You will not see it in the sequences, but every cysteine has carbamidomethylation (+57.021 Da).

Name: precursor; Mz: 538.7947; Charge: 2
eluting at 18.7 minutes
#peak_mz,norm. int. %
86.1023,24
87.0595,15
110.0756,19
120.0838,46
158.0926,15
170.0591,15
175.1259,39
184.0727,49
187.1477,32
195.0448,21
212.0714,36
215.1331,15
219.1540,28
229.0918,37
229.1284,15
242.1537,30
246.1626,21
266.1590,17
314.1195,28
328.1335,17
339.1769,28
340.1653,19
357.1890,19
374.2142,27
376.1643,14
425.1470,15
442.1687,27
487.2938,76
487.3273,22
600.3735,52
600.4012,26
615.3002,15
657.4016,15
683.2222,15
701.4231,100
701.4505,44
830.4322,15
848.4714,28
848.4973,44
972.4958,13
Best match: NNFTILQAR
Match probability: 0.99
Alternative assignments: none found
Elemental formula: C47H77N15O14
Monoisotopic mass: 1075.5774 Da
Bond coverage: 7 of 8
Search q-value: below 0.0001
Precursor neutral mass: 1075.575 Da
Peak identities:
| m/z | ion |
|---|---|
| 175.1259 | y1 |
| 246.1626 | y2 |
| 374.2142 | y3 |
| 487.2938 | y4 |
| 600.3735 | y5 |
| 701.4231 | y6 |
| 848.4973 | y7 |
| 229.0918 | b2 |
| 376.1643 | b3 |
| 158.0926 | y1-NH3 |
| 229.1284 | y2-NH3 |
| 357.1890 | y3-NH3 |
| 212.0714 | b2-NH3 |
| 242.1537 | internal LQ |

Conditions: Sample conditions: organism: Helicobacter pylori. Protease used: trypsin.